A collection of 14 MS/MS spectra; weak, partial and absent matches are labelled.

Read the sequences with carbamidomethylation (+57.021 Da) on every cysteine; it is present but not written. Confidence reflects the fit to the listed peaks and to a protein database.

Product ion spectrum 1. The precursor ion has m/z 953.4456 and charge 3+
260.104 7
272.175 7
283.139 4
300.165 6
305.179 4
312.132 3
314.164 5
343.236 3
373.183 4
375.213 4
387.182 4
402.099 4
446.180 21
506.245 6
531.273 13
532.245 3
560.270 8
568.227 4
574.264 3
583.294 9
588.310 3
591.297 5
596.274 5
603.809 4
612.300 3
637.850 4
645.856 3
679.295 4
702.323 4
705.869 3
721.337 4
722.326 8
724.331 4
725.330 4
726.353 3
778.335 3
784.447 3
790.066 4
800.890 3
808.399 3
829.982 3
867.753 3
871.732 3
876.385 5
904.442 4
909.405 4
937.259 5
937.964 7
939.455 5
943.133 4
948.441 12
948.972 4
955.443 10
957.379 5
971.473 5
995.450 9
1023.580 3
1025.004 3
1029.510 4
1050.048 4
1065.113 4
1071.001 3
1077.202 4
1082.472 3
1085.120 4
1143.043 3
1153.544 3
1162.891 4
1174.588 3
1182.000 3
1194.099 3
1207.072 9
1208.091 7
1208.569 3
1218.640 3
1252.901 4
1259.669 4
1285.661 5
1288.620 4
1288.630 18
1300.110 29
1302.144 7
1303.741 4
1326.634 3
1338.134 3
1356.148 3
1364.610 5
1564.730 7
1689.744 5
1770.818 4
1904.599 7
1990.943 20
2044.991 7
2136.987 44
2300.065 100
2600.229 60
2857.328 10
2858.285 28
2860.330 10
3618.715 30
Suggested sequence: MQWLYFDALECLPEDKEALTEEK
How sure: 0.90
Chemical formula: C128H192N28O42S2 | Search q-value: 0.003 | Protein's organism: Mus musculus | Termini: one end was not made by the enzyme
Annotated peaks: 260.104: b2; 387.182: y3-H2O; 446.180: b3; 506.245: y4; 722.326: b5; 937.964: y16++; 995.450: y17++; 1207.072: y20++; 1288.630: y11; 1300.110: y21++; 2136.987: y18; 2300.065: y19

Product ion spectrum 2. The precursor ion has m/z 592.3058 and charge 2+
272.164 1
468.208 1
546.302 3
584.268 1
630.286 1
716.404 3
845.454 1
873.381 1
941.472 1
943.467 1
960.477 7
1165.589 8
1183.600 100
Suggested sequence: unknown

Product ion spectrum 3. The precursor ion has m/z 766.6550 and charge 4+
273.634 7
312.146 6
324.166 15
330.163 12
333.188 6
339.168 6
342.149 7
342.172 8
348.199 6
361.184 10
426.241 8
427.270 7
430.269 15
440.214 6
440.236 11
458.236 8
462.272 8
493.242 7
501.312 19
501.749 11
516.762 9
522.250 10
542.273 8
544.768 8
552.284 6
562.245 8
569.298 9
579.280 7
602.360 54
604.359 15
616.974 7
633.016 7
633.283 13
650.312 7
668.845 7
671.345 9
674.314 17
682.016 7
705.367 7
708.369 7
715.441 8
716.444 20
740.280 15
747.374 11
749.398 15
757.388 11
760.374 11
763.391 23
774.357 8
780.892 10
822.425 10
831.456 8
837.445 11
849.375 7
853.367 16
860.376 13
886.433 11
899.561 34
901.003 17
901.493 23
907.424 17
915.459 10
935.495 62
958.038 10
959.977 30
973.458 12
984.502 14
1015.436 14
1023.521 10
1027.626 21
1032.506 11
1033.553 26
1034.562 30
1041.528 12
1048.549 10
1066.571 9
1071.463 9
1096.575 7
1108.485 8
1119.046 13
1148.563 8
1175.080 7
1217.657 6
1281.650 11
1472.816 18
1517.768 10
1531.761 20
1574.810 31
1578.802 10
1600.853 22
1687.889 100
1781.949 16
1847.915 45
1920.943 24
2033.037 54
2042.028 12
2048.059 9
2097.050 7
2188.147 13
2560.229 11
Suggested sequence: ELSPKCTVSFLLSEDGSGKGAALITAVGVR via the M+1 peak
How sure: 0.90
Chemical formula: C133H224N36O44S | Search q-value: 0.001 | Protein's organism: Mus musculus
Annotated peaks: 330.163: b3; 430.269: y4; 458.236: b8++; 493.242: b9-NH3++; 501.312: y5; 501.749: b9++; 602.360: y6; 715.441: y7; 716.444: y7 13C; 899.561: y9; 901.003: y19++; 915.459: b8; 1027.626: y11; 1281.650: b25++; 1600.853: y17; 1687.889: y18

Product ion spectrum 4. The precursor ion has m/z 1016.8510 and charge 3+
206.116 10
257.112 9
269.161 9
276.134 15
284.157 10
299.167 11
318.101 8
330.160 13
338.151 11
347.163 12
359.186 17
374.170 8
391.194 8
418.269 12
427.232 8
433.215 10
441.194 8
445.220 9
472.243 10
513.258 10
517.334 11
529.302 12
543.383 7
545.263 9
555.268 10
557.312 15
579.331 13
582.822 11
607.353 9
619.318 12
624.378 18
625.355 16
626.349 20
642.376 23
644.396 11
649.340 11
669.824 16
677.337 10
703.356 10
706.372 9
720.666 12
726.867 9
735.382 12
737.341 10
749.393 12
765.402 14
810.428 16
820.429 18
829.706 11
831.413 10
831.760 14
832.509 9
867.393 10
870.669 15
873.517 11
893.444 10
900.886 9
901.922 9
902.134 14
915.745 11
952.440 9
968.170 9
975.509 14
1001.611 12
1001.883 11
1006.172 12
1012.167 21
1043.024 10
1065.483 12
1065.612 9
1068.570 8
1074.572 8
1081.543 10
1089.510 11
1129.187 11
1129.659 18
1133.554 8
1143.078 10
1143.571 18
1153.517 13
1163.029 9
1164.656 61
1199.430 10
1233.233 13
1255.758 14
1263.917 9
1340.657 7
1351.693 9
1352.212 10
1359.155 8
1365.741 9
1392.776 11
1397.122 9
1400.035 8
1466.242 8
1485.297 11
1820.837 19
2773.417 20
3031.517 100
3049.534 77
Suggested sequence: QFAPIHAEAPEFIEMSVEQEILVTGIK and a sodium ion in place of a proton (+21.982 Da), position not fixed by the fragments
How sure: 0.40
Annotated peaks: 276.134: b2; 418.269: y4; 517.334: y5; 557.312: b5; 669.824: b12++; 677.337: b6-NH3; 765.402: b7; 867.393: b15++; 901.922: b16-H2O++; 1129.659: y10; 1133.554: y20-H2O++; 1153.517: b20++; 1351.693: y24++; 1820.837: b16; 2773.417: y25

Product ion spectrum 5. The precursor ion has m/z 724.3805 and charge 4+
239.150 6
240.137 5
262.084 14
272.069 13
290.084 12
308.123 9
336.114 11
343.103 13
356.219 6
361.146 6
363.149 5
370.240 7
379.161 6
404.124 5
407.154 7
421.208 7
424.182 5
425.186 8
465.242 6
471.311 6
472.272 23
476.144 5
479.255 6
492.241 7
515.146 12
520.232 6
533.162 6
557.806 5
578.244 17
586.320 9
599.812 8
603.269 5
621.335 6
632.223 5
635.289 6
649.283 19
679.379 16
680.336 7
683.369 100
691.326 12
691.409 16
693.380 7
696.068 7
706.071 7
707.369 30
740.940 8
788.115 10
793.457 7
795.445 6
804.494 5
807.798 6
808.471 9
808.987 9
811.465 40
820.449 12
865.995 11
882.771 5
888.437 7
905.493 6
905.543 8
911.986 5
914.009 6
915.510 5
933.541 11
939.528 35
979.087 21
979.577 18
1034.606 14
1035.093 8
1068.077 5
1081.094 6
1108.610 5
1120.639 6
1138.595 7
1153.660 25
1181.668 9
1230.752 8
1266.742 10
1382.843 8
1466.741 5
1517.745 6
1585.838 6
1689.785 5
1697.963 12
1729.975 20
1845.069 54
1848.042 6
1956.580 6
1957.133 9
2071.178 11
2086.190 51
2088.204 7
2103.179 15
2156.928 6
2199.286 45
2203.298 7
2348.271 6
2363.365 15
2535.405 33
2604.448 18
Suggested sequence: ECAN[Deamidated]GYLELLDHVLLTLQKPNPDLK
How sure: 0.98
Chemical formula: C129H208N32O41S | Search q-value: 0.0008 | Protein's organism: Mus musculus
Annotated peaks: 262.084: a2; 272.069: b2-H2O; 290.084: b2; 343.103: b3-H2O; 356.219: int. LEL; 404.124: int. CAN[Deamidated]G; 407.154: int. AN[Deamidated]GY; 424.182: int. PNPD; 465.242: int. LDHV; 472.272: y4; 476.144: b4; 515.146: b5-H2O; 533.162: b5; 586.320: y5; 683.369: y6; 696.068: y18+++; 788.115: y20+++; 793.457: y7-H2O; 808.471: y14++; 811.465: y7; 865.995: y15++; 914.009: y16-NH3++; 939.528: y8; 979.087: y17++; 1034.606: y9-H2O; 1035.093: y18-NH3++; 1153.660: y10; 1181.668: y20++; 1266.742: y11; 1957.133: y17; 2086.190: y18; 2199.286: y19

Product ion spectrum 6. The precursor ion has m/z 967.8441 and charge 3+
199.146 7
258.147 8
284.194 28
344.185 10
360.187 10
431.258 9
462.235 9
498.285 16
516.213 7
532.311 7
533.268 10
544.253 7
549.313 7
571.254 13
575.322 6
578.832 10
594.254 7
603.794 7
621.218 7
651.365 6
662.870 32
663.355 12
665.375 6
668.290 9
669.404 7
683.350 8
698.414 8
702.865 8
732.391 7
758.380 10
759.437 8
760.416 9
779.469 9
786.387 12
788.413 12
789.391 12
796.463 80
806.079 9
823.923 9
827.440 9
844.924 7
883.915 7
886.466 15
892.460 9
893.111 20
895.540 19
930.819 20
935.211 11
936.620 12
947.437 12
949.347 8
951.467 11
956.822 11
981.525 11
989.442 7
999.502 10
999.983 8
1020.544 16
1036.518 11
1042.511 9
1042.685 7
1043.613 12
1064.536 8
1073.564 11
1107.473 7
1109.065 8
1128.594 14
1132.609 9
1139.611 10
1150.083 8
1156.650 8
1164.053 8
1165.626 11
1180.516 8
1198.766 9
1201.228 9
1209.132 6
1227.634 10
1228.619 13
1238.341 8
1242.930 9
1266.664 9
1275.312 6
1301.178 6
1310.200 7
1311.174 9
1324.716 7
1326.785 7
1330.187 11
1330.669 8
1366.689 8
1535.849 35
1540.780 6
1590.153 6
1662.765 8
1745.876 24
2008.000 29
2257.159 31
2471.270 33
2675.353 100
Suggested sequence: IIGFGSALLEEVDPNPANFVGAGIIHTK and a sodium ion in place of a proton (+21.982 Da), position not fixed by the fragments
How sure: 0.40
Annotated peaks: 284.194: b3; 431.258: b4; 575.322: b6; 578.832: y11++; 662.870: y13++; 759.437: b8; 796.463: y8; 886.466: y17++; 892.460: y26+++; 895.540: y9; 1128.594: y21++; 1139.611: y11-NH3; 1156.650: y11; 1227.634: y24-NH3++; 1324.716: y13; 1366.689: b13; 1535.849: y15; 1745.876: b17; 2471.270: y24; 2675.353: y26

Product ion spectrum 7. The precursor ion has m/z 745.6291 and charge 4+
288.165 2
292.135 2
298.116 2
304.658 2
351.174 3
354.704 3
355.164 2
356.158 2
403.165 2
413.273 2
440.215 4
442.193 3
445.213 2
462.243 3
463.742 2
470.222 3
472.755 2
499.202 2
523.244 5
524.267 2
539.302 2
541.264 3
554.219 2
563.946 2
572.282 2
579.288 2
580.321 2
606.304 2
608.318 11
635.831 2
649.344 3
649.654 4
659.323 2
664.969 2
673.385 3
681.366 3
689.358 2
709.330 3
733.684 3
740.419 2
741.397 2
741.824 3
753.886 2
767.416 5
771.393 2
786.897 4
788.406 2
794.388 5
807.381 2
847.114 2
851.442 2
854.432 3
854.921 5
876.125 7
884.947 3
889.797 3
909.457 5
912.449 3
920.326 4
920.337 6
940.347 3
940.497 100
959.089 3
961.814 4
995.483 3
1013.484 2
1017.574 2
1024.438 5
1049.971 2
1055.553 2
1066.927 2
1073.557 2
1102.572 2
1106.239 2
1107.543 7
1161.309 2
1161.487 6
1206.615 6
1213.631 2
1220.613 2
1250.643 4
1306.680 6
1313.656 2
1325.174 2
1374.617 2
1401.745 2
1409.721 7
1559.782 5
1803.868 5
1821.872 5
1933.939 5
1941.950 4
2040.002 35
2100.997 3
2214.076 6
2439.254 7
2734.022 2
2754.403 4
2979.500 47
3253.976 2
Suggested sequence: PEQSVLLLHACAHNPTGVDPRPEQWK
How sure: 0.65
Annotated peaks: 355.164: b3; 442.193: b4; 462.243: y7-NH3++; 523.244: b5-H2O; 524.267: b14+++; 541.264: b5; 572.282: y4-H2O; 606.304: y10++; 608.318: int. PRPEQ; 884.947: b16++; 940.497: y7; 1017.574: b9; 1409.721: y12; 2040.002: b19; 2439.254: y21; 2979.500: precursor

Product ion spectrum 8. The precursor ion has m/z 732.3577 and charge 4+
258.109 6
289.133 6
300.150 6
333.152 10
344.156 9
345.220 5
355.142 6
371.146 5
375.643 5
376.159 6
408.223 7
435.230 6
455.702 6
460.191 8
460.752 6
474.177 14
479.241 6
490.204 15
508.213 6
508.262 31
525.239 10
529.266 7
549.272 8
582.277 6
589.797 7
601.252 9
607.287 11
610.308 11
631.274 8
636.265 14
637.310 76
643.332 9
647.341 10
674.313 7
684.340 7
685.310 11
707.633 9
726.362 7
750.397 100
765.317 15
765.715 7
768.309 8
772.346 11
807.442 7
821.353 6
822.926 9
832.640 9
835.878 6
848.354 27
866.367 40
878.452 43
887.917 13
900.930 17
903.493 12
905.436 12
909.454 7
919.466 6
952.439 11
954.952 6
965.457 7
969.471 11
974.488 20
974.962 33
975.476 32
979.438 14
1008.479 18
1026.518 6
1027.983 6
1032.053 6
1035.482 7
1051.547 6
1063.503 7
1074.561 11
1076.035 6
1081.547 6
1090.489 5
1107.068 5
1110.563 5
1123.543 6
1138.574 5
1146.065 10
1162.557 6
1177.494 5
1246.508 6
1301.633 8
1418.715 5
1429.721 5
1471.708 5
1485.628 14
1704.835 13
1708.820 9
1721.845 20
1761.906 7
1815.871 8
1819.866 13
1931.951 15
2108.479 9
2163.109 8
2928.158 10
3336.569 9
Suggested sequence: HPN[Deamidated]GTQETILLNHTFNETQIEWFR
How sure: 0.85
Chemical formula: C131H192N36O41 | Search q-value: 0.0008 | Protein's organism: Mus musculus
Annotated peaks: 490.204: b5-H2O; 508.213: b5; 508.262: y3; 636.265: b6; 637.310: y4; 750.397: y5; 765.317: b7; 848.354: b8-H2O; 866.367: b8; 878.452: y6; 900.930: b16-H2O++; 965.457: b17-H2O++; 974.488: y15++; 979.438: b9; 1081.547: y17++; 1146.065: y18++; 1301.633: b12-H2O; 1704.835: b15

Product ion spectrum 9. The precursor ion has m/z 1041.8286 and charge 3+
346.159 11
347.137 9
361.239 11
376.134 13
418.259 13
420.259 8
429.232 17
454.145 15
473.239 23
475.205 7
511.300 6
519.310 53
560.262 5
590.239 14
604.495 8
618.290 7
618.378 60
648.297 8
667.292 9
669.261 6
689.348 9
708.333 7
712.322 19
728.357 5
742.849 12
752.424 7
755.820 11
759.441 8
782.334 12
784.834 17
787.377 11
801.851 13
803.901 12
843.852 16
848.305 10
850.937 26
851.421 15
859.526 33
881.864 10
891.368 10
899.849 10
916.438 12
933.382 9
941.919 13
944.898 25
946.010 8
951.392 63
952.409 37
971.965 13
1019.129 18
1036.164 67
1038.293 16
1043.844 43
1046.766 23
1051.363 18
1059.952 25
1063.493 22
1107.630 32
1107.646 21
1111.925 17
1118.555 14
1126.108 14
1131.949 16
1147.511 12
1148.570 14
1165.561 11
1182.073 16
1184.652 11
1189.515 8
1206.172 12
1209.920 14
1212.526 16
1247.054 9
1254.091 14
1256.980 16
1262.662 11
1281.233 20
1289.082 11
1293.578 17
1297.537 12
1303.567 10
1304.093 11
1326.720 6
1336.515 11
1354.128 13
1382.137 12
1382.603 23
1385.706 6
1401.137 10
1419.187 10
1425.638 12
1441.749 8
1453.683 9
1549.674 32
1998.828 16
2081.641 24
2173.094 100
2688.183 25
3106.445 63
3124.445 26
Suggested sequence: ACSRN[Deamidated]DFVPVFESSSNSMTFQIVTGLTK
How sure: 0.85
Chemical formula: C135H211N35O46S2 | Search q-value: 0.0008 | Protein's organism: Mus musculus
Annotated peaks: 361.239: y3; 418.259: y4; 473.239: int. PVFE; 475.205: b4; 519.310: y5; 590.239: b5; 618.378: y6; 712.322: b12++; 850.937: y16++; 859.526: y8; 891.368: b16-NH3++; 933.382: b8-H2O; 951.392: b8; 1036.164: precursor-NH3+++; 1107.646: y10; 1147.511: b10; 1382.137: b25++; 1998.828: b18-H2O; 2173.094: y20; 2688.183: b24-H2O

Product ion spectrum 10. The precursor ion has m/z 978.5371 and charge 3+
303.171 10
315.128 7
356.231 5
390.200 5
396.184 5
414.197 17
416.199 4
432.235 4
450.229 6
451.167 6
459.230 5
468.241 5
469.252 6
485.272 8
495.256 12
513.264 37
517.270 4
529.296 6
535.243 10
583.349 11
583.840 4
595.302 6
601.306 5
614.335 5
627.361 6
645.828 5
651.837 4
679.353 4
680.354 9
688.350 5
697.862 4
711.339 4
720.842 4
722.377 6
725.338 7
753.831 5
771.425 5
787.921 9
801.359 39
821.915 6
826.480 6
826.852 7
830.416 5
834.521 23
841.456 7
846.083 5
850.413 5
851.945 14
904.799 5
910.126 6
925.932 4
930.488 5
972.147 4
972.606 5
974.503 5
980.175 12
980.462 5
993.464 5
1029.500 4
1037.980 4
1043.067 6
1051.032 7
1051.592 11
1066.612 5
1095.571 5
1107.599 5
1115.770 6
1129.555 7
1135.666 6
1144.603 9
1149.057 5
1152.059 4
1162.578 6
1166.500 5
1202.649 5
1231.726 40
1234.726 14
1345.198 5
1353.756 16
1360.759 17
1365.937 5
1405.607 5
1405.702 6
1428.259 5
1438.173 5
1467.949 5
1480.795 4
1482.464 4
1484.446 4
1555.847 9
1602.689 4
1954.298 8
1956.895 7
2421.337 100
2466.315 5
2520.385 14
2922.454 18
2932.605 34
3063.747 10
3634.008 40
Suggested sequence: VEGGAVPLESSVLVTIEPAGTAPGVIPPVR with a sodium ion in place of a proton (+21.982 Da); the site is not settled
How sure: 0.40
Annotated peaks: 315.128: int. EGGA; 396.184: b5-H2O; 414.197: b5; 485.272: a6; 495.256: b6-H2O; 513.264: b6; 834.521: y8; 1129.555: b12-H2O; 1202.649: y24-NH3++; 1231.726: y13; 1360.759: y14; 1555.847: b16-H2O; 2421.337: y24; 2466.315: b26; 2520.385: y25

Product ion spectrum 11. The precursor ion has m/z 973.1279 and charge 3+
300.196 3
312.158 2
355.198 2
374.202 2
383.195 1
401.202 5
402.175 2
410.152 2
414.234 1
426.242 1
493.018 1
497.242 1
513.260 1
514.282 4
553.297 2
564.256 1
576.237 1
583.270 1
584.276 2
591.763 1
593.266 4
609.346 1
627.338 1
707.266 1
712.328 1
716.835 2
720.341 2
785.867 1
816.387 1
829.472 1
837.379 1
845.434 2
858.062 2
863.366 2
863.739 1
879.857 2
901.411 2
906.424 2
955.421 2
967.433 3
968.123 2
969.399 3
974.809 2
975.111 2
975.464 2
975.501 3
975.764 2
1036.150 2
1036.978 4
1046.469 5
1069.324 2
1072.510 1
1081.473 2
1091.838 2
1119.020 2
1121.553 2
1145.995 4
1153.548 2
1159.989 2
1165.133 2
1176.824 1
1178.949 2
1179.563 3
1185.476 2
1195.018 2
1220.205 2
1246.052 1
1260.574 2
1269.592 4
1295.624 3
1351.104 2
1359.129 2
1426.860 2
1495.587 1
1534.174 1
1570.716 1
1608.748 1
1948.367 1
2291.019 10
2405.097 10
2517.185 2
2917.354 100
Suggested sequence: SIEALLEAGQAQDTQASHAEANQQQTR and a sodium ion in place of a proton (+21.982 Da), position not fixed by the fragments
How sure: 0.40
Annotated peaks: 312.158: b3-H2O; 383.195: b4-H2O; 401.202: b4; 514.282: b5; 583.270: y10-NH3++; 845.434: y7; 906.424: y25+++; 967.433: precursor-NH3+++; 1036.978: b20++; 1072.510: b21++; 1081.473: y20++; 1145.995: y21++; 1269.592: y11; 1359.129: y25++; 2291.019: y21; 2517.185: y23; 2917.354: precursor

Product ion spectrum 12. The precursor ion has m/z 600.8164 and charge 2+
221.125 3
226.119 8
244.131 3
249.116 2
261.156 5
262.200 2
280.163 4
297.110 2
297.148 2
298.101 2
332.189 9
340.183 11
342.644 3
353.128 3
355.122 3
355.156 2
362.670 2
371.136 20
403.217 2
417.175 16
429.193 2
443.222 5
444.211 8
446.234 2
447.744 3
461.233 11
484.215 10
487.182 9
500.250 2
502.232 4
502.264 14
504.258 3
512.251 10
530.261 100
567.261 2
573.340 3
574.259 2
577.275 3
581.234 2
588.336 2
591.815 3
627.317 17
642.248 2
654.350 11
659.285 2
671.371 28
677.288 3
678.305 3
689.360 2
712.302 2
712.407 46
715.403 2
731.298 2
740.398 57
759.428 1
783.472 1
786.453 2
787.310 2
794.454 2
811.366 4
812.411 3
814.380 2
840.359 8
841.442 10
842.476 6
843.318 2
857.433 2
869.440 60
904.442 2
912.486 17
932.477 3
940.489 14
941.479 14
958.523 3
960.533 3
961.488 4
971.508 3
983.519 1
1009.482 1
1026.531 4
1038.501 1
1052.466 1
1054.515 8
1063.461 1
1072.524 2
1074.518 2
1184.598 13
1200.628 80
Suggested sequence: M[Oxidation]IS[Dehydrated]SLPIEANK
How sure: 0.40
Alternatives: M[Oxidation]ISS[Dehydrated]LPIEANK, probability 0.40
Annotated peaks under the best match: 244.131: y2-NH3; 261.156: y2; 332.189: y3; 340.183: int. PIE; 417.175: b4; 443.222: y4-H2O; 444.211: y4-NH3; 461.233: y4; 502.264: a5; 512.251: b5-H2O; 530.261: b5; 591.815: precursor-H2O++; 627.317: b6; 654.350: y6-NH3; 671.371: y6; 712.407: a7; 740.398: b7; 841.442: a8; 869.440: b8; 912.486: a9; 940.489: b9; 1026.531: a10; 1054.515: b10; 1200.628: precursor

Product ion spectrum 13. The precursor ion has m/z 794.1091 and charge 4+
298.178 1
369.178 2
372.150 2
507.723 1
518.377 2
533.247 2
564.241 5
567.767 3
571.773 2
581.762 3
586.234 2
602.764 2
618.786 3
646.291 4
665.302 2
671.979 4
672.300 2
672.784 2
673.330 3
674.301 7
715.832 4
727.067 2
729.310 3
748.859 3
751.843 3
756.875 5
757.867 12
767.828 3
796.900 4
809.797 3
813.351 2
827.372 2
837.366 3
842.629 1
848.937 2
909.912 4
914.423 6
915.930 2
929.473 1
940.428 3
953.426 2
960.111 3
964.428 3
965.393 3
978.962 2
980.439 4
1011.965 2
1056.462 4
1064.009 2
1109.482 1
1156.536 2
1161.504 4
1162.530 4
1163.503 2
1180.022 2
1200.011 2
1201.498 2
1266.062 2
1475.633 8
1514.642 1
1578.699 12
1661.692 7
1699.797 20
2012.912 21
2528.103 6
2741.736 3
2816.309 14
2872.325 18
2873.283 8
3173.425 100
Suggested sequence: GDQGPMGHQGPVGQEGEP[Oxidation]GRP[Oxidation]GSP[Oxidation]GLP[Oxidation]GMP[Oxidation]GR
How sure: 0.35
Alternatives: GDQGPMGHQGPVGQEGEP[Oxidation]GRP[Oxidation]GSP[Oxidation]GLP[Oxidation]GM[Oxidation]PGR, probability 0.05
Annotated peaks under the best match: 372.150: int. GQEG; 533.247: y5; 586.234: b6; 646.291: y6; 729.310: b15-H2O++; 756.875: y15++; 914.423: y18++; 965.393: b10; 1056.462: y11-NH3; 1161.504: b12; 1201.498: b13-NH3; 1475.633: b15; 1514.642: b16-H2O; 1661.692: b17; 2012.912: y20; 2528.103: b26; 2816.309: y28; 2873.283: y29; 3173.425: precursor

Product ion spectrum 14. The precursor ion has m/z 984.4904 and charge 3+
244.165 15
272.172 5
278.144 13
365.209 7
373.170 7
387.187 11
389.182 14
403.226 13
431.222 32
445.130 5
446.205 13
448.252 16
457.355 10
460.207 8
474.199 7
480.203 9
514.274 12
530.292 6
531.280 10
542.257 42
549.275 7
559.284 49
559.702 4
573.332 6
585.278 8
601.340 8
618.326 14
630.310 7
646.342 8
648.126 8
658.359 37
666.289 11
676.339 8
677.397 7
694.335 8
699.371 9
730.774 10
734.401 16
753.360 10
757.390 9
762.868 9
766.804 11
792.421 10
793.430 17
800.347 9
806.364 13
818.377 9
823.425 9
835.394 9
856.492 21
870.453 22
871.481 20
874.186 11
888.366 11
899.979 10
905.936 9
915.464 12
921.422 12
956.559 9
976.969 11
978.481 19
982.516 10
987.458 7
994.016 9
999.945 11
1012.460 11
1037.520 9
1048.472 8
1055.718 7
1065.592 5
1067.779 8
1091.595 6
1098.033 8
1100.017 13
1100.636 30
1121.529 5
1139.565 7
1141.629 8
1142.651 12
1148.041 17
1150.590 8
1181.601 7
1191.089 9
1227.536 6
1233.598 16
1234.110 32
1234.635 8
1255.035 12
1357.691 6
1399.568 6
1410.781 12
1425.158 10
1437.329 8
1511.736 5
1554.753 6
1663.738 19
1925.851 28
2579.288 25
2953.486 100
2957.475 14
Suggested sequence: VSDAISTQYPVVDHEFDAVVVGAGGAGLR + a sodium ion in place of a proton (+21.982 Da) (site open)
How sure: 0.40
Annotated peaks: 373.170: b4; 601.340: y7; 658.359: y8; 856.492: y10; 978.481: precursor-H2O+++; 994.016: y20++; 1048.472: b19++; 1098.033: b20++; 1139.565: y22++; 1141.629: y13; 1233.598: y24++; 1234.110: y24++ 13C; 1663.738: b15; 1925.851: b17; 2579.288: y25

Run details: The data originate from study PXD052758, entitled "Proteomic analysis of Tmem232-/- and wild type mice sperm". Species: Mus musculus. Peptides were generated by digestion with trypsin. Instrument: timsTOF Pro. Processing: isotope clusters collapsed and converted to charge 1; other peaks left as measured.